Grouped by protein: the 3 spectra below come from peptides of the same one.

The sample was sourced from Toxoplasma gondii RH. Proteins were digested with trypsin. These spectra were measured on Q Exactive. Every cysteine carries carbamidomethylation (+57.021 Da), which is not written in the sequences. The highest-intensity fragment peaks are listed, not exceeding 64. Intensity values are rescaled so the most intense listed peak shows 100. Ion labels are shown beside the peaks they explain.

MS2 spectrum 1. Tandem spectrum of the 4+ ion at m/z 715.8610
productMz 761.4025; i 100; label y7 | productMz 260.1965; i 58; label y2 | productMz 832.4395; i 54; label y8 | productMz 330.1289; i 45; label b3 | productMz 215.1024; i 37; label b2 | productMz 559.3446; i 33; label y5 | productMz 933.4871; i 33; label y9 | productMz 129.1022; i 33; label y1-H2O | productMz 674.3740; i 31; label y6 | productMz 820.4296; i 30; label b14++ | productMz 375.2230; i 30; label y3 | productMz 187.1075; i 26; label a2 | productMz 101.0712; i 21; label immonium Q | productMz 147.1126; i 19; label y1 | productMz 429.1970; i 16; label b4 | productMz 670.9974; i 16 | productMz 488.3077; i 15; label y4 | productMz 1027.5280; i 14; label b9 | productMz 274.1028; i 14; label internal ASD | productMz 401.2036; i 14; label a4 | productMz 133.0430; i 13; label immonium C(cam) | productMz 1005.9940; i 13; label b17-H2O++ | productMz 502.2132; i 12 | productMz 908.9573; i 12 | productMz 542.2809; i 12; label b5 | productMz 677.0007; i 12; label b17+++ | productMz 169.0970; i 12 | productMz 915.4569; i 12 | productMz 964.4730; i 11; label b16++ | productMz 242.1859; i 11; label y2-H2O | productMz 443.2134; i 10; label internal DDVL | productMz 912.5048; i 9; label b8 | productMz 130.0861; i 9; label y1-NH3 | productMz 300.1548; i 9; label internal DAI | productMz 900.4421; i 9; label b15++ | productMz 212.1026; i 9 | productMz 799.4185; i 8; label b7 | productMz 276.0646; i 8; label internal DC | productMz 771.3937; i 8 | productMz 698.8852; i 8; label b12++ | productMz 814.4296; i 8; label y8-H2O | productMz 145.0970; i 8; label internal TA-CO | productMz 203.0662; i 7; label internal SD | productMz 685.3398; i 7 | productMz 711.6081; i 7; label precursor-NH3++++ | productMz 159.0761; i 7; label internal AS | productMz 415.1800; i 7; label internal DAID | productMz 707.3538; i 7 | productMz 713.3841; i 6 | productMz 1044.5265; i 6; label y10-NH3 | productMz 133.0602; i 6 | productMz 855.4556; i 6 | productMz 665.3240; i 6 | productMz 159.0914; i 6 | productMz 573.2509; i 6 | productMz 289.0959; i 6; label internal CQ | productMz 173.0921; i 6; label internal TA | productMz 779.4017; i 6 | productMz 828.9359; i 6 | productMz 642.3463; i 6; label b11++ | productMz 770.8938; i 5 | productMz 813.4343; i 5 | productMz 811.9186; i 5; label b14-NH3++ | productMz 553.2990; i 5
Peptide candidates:
1) VDDVLKELDKQLQDCQTASDAIDLK (99%)

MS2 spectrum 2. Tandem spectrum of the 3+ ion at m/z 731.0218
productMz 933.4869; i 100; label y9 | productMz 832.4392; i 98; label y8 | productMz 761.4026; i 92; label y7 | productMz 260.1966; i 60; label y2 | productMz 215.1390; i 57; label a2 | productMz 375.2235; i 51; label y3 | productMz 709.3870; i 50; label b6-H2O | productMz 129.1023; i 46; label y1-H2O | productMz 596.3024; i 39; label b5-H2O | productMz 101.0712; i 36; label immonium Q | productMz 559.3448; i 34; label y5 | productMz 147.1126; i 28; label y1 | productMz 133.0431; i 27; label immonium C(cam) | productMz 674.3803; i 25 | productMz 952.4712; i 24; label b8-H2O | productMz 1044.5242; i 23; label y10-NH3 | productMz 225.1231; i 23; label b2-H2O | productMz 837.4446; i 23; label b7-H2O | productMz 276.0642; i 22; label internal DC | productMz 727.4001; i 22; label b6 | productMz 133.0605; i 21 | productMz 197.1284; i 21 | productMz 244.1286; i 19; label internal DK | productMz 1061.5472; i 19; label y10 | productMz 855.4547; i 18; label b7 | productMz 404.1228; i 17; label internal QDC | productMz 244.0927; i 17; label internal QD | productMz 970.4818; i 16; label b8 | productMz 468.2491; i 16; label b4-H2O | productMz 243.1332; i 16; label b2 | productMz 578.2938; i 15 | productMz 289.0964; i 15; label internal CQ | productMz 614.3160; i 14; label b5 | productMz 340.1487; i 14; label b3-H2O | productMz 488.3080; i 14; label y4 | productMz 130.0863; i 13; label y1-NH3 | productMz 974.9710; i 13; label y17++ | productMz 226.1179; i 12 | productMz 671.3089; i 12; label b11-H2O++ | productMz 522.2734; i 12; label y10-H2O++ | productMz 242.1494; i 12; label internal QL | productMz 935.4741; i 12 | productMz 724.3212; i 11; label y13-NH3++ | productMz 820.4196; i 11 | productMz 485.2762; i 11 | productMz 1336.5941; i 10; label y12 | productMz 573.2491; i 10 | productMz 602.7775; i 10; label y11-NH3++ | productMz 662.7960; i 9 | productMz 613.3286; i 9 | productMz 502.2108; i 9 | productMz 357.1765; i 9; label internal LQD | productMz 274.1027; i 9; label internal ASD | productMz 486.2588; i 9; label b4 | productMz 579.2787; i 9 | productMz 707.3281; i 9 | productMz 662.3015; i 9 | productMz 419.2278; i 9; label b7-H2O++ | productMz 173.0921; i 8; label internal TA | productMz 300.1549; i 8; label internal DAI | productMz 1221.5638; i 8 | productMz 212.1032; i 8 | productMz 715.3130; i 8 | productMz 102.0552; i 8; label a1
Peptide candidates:
1) ELDKQLQDCQTASDAIDLK (99%)

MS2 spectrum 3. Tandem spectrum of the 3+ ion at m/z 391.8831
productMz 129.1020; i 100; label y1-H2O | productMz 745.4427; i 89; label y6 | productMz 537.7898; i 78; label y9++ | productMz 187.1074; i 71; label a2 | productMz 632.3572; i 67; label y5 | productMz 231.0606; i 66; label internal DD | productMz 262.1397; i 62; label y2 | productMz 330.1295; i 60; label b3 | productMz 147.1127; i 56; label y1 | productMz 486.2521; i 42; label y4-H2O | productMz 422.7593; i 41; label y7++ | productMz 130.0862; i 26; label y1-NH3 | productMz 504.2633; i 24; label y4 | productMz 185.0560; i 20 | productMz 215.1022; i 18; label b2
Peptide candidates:
1) VDDVLKELDK (99%)

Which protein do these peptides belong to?
Acetyl-CoA carboxylase ACC1 (TGVEG_221320, B9QH60).